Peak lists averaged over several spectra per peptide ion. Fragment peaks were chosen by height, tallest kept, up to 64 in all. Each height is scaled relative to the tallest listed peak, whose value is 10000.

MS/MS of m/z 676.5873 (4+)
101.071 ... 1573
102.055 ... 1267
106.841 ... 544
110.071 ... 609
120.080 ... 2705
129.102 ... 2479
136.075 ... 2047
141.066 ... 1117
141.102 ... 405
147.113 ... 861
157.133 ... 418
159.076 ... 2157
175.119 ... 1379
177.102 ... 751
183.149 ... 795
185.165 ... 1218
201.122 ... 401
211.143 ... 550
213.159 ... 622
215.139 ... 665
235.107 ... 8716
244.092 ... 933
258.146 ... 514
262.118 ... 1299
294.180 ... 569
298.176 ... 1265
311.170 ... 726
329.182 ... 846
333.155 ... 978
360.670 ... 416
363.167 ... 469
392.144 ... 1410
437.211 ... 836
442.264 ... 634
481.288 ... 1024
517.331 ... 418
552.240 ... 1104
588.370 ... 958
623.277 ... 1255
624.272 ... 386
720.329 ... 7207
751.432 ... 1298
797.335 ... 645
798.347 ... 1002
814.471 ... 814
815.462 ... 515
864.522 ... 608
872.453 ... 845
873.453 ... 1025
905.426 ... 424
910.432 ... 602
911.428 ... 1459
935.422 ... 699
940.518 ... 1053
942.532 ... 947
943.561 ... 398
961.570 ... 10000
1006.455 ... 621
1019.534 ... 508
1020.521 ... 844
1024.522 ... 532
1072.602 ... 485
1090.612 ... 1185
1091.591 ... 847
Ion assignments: y1 (175.119) | y3 (437.211) | y4 (552.240) | y5 (623.277) | y6 (720.329) | y6(2+) (360.670) | y8 (935.422) | y9 (1006.455) | b3 (244.092) | y19-NH3(2+) (1020.521) | a2 (159.076) | int GFQ (333.155) | Imm-Q (101.071) | Imm-E (102.055) | Imm-H (110.071) | Imm-F (120.080) | y5 M+1 (624.272)
Best match: GEGFQQAVAAHKFNVLASQPADFDR
Probability: 0.90
Modified residues: none; Molecular formula: C120H179N35O37; Calculated monoisotopic mass: 2702.3201 Da; Share of listed intensity explained: 30%; Source protein: Ribose import binding protein RbsB (rbsB, P02925); Position in protein: 167-191; Stretches of unproven order: G1-G3, F4-L16, S18-Q19, F23-D24

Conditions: Sample origin: Escherichia coli. For these spectra the fragmentation method was HCD.